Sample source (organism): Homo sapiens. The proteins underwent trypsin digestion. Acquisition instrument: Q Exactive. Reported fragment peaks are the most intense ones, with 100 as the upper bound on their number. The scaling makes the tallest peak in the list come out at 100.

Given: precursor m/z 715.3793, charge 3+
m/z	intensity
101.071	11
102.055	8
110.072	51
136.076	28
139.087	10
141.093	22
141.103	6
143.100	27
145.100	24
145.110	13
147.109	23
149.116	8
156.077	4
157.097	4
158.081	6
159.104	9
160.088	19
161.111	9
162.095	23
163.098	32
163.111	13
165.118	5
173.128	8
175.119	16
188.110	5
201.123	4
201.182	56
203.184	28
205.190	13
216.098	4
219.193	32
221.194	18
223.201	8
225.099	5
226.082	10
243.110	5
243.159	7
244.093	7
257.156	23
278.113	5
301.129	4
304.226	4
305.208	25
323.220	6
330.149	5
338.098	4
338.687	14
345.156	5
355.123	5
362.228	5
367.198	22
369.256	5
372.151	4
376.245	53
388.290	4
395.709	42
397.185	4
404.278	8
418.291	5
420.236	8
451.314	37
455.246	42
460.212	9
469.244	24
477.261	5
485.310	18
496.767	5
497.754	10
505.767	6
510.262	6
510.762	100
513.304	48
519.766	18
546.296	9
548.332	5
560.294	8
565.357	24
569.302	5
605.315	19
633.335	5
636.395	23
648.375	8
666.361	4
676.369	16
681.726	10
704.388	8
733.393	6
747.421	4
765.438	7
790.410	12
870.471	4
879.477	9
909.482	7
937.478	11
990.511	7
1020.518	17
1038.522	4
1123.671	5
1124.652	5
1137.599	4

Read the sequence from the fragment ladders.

The precursor's neutral mass is 2143.116 Da, given m/z 715.3793 and charge 3+.

y fragments, read from the C-terminus, starting with one water and one proton (19.018):
y1 451.314: +432.296 = K(+304.21)
y2 565.357: +114.043 = N
y3 636.395: +71.038 = A
y4 765.438: +129.043 = E
y5 879.477: +114.039 = N
From the last y ion up to MH+: 1264.65 = a gap that this step does not resolve

Start at 1.007 (a proton) and follow the b series from the N-terminus:
b1 376.245: +375.238 = A with the terminal +304.21
b2 513.304: +137.059 = H
b3 676.369: +163.065 = Y
b4 733.393: +57.024 = G
b5 790.410: +57.017 = G
b6 937.478: +147.068 = F
b7 1038.522: +101.044 = T
b8 1137.599: +99.077 = V

b 1137.599 plus y 879.477 differs from the neutral mass plus two protons by 128.05 = Q

We match the spectrum to (+304.21)-AHYGGFTVQNEANK(+304.21), calculated mass 2143.127 Da.

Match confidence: 0.99
Labelled peaks:
101.071: Q immonium
102.055: E immonium
110.072: H immonium
136.076: Y immonium
173.128: int. TV-CO
201.123: int. TV
216.098: int. NE-CO
226.082: int. NE-H2O
244.093: int. NE
257.156: b2^2
278.113: int. YGG
301.129: int. HY
305.208: whole tag
338.687: b3^2
367.198: b4^2
372.151: int. QNE
376.245: b1
395.709: b5^2
451.314: y1
469.244: b6^2
485.310: a2
510.762: b7-H2O^2
513.304: b2
519.766: b7^2
548.332: y2-NH3
560.294: b8-H2O^2
565.357: y2
569.302: b8^2
633.335: b9^2
636.395: y3
648.375: a3
676.369: b3
733.393: b4
747.421: y4-H2O
765.438: y4
790.410: b5
879.477: y5
909.482: a6
937.478: b6
990.511: y6-NH3
1020.518: b7-H2O
1038.522: b7
1137.599: b8